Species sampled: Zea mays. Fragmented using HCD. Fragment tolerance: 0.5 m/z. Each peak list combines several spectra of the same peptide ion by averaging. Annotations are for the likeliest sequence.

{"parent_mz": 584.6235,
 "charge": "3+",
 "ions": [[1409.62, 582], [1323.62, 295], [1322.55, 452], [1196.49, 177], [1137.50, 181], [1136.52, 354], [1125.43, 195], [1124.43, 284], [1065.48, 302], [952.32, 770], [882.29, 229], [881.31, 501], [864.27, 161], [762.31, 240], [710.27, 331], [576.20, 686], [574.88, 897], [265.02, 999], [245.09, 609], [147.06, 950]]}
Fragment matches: y1 = 147.06 | y10 = 1124.43 | b12-H2O++ = 574.88 | y10 iso1 = 1125.43
Rank 1: VSGEALAGNHTENIDPK (uncertain, 60%)